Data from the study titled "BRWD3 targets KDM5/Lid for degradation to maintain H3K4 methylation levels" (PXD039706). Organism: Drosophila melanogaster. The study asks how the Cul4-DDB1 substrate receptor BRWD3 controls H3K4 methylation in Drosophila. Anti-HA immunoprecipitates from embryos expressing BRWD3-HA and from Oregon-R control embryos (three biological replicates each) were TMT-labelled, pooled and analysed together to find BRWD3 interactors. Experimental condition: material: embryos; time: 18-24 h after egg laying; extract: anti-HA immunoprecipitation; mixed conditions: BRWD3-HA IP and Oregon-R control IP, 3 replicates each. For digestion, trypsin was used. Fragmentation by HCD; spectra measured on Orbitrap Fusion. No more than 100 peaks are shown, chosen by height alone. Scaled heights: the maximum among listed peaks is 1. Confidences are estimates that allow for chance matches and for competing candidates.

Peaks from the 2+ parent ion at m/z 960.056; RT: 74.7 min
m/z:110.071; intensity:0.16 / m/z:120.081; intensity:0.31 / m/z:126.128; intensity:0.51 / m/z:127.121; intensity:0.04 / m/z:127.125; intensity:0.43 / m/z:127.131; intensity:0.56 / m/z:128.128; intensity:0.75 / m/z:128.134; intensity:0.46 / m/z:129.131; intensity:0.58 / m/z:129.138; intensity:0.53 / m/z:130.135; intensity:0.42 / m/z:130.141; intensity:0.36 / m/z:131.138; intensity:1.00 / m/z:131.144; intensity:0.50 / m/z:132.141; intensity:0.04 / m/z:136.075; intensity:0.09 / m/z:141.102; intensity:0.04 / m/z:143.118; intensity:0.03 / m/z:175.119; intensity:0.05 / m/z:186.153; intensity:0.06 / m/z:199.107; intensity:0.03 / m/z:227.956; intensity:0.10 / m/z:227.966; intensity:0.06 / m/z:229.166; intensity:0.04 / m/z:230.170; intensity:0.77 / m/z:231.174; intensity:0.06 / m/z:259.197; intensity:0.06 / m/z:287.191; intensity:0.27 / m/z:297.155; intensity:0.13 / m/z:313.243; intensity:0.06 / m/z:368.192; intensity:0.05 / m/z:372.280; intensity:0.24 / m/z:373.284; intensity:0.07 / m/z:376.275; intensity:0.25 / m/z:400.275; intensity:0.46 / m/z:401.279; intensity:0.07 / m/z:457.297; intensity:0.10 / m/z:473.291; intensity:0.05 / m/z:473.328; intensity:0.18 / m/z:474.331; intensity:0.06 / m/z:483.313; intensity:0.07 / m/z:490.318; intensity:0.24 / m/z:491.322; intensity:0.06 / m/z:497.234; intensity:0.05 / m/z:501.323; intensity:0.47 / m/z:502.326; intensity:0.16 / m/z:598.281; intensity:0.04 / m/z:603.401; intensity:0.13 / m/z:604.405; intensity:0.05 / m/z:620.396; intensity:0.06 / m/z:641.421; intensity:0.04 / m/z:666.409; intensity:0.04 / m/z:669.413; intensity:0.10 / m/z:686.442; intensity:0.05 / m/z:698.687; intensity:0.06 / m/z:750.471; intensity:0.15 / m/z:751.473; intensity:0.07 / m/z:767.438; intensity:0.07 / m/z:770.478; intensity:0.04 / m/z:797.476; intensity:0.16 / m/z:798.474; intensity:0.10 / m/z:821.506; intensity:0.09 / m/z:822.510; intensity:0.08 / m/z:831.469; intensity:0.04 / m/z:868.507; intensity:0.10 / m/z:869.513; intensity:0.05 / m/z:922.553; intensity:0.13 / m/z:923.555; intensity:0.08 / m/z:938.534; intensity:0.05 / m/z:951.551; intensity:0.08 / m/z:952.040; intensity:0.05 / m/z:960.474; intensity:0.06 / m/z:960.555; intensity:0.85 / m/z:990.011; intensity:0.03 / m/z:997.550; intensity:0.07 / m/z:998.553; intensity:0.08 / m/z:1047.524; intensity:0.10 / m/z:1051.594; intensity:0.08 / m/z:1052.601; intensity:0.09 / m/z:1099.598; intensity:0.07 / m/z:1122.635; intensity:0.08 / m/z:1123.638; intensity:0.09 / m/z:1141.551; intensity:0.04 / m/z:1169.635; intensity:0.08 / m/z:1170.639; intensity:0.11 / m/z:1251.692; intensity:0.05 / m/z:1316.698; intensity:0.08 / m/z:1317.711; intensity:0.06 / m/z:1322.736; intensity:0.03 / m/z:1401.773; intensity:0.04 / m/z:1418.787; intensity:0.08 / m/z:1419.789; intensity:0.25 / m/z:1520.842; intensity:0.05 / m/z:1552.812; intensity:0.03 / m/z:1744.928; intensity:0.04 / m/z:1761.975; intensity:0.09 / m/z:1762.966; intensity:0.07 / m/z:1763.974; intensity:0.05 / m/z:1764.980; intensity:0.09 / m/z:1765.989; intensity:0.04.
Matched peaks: 120.081 imm. F, 126.128 tag reporter, 127.121 tag reporter, 127.125 tag reporter, 127.131 tag reporter, 128.128 tag reporter, 128.134 tag reporter, 129.131 tag reporter, 129.138 tag reporter, 130.135 tag reporter, 130.141 tag reporter, 131.138 tag reporter, 131.144 tag reporter, 132.141 tag reporter 13C, 199.107 internal-TP, 230.170 cleaved tag, 231.174 cleaved tag 13C, 259.197 a1, 287.191 b1, 297.155 internal-PAQ, 368.192 internal-PAQA, 372.280 a2, 373.284 a2 13C, 376.275 y1, 400.275 b2, 401.279 b2 13C, 473.291 y2-NH3, 473.328 a3, 474.331 a3 13C, 483.313 b3-H2O, 490.318 y2, 491.322 y2 13C, 497.234 internal-PAQAE, 501.323 b3, 502.326 b3 13C, 598.281 internal-PAQAET, 603.401 y3, 604.405 y3 13C, 641.421 a5, 669.413 b5, 750.471 y4, 751.473 y4 13C, 797.476 b6, 798.474 b6 13C, 821.506 y5, 822.510 y5 13C, 868.507 b7, 869.513 b7 13C, 922.553 y6, 923.555 y6 13C, 997.550 b8, 998.553 b8 13C, 1051.594 y7, 1052.601 y7 13C, 1122.635 y8, 1123.638 y8 13C, 1169.635 b10, 1170.639 b10 13C, 1316.698 b11, 1317.711 b11 13C, 1418.787 y11
Proposed peptide: (tmt)-GLTPAQAETAFLNK(tmt)
Confidence in the match: 0.99
Runners-up: -
Monoisotopic mass: 1918.0930 Da | Intensity explained: 79% | Cleavages seen: 12 of 13 | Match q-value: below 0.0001 | Organism: Drosophila melanogaster | Precursor neutral mass: 1918.097 Da | Order not fixed by the main ion series: P4-A5